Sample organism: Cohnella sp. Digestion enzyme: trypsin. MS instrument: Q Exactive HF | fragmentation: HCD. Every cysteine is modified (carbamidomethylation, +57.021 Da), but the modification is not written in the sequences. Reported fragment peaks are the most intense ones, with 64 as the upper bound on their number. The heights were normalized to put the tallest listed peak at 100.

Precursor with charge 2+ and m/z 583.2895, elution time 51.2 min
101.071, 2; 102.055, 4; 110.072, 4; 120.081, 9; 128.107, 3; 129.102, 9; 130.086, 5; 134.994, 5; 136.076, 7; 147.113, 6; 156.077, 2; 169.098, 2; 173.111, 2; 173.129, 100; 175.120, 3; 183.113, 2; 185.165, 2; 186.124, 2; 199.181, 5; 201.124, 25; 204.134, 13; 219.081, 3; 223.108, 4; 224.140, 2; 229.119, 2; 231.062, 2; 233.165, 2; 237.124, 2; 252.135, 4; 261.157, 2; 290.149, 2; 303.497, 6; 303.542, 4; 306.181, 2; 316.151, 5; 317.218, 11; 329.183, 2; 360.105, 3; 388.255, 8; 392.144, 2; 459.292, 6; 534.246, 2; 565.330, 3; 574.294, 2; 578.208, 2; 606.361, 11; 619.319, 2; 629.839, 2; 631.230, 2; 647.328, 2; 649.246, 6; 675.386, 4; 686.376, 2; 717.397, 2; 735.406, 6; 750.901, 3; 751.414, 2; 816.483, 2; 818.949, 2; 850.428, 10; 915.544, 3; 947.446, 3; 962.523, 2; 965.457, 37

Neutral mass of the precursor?
From (m/z − 1.00728) × 2 we get 1164.564 Da.

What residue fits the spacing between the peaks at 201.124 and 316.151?
The difference is 115.027, which corresponds to aspartate (D), residue mass 115.027.

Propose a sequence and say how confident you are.
SLDDEFAALGK
Posterior probability: 99%

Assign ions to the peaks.
imm E 102.055
imm F 120.081
y1-H2O 129.102
y1-NH3 130.086
y1 147.113
a2 173.129
b2-H2O 183.113
y2-H2O 186.124
b2 201.124
y2 204.134
int(LD) 229.119
int(DD) 231.062
int(FAA) 290.149
b3 316.151
y3 317.218
int(DDE) 360.105
y4 388.255
int(DEF) 392.144
y5 459.292
y6 606.361
y7-H2O 717.397
y7 735.406
y8 850.428
y9-H2O 947.446
y9 965.457

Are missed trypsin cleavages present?
Count: 0.